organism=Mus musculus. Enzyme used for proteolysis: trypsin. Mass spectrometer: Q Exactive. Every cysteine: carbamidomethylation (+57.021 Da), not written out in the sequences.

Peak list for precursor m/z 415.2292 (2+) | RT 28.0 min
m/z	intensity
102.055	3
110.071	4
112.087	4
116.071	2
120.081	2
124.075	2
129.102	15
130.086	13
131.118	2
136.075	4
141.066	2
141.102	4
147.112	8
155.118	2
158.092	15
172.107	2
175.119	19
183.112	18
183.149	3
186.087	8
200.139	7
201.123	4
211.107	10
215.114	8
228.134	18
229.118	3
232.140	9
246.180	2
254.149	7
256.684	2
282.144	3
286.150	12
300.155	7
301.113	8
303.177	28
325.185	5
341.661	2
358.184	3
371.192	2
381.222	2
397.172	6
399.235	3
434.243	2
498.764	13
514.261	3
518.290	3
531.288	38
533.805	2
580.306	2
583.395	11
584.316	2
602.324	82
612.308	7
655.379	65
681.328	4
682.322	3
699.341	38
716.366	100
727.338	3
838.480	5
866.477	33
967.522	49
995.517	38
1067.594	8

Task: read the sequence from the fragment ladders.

Neutral precursor mass: 828.444 Da, from m/z 415.2292 at charge 2+.

Beginning at water plus a proton (19.018), read the y ions from the C-terminus:
y1 175.119: +156.101 = R
y2 232.140: +57.021 = G
y3 303.177: +71.037 = A
y5 531.288: +228.111 = a gap that fits D + L/I, or E + V, or M + P (order open)
y6 602.324: +71.036 = A
y7 716.366: +114.042 = N
From: last y ion; to: whole peptide (MH+); difference: 113.09 = L/I

Partial sequence: LNA<gap 228.111>AGR. Mass does not tell L from I, so L stands for either.

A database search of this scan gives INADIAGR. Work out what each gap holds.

228.111 = DI (calculated 228.111)
Whole peptide: calculated 828.445 Da, measured 828.444.

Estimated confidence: 0.99
Fragment assignments: 112.087 immonium R-17, 158.092 y1-17, 175.119 y1, 186.087 internal NA, 200.139 a2, 201.123 internal DI-28, 211.107 b2-17, 215.114 y2-17, 228.134 b2, 229.118 internal DI, 232.140 y2, 282.144 b3-17, 286.150 y3-17, 300.155 internal ADI, 301.113 internal NAD, 303.177 y3, 371.192 internal ADIA, 397.172 b4-17, 399.235 y4-17, 514.261 y5-17, 531.288 y5, 580.306 b6-18, 584.316 y6-18, 602.324 y6, 699.341 y7-17, 716.366 y7